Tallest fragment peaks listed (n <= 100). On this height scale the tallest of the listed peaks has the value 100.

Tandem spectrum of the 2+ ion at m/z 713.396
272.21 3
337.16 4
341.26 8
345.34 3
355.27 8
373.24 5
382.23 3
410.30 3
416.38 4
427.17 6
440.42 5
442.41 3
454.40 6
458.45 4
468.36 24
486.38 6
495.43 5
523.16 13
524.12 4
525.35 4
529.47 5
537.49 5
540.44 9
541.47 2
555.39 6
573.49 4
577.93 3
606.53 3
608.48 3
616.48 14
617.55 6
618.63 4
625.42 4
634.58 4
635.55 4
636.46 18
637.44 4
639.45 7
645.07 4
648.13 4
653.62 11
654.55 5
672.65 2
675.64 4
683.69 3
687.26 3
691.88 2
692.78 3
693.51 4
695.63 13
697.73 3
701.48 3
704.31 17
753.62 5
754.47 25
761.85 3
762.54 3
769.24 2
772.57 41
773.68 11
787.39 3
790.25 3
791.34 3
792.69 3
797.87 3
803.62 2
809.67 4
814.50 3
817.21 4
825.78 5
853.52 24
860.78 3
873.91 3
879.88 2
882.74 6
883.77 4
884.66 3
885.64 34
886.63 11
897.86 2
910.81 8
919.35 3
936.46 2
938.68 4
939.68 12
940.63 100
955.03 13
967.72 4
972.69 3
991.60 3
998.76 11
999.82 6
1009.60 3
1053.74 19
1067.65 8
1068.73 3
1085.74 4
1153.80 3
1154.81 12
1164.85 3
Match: TGLTISVDNAIWK(+8) (99%)
PTMs: a heavy SILAC label on K13 | Chemical formula: C58[13C]6H104N14[15N]2O20 | Matched intensity: 40% | Measured neutral mass: 1424.777 Da | Order taken from the database: T1-L3, W12-K13
Identified fragments: 940.63 y8, 754.47 y6, 468.36 b5-18, 853.52 y7, 1053.74 y9, 704.31 parent-18^2+, 1154.81 y10, 355.27 b4-18, 1067.65 b11-18, 341.26 y2, 639.45 y5, 454.40 y3, 555.39 b6-18, 486.38 b5, 373.24 b4, 525.35 y4, 573.49 b6, 458.45 a5, 1085.74 b11, 272.21 b3, 787.39 b8, 345.34 a4

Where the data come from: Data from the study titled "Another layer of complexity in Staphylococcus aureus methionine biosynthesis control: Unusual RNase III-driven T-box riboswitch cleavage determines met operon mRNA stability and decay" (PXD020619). Sample origin: Staphylococcus aureus subsp. aureus str. Newman. Protease used: trypsin. Tandem mass spectra were obtained by CID. The fragment scans are low resolution (about ±0.5 m/z).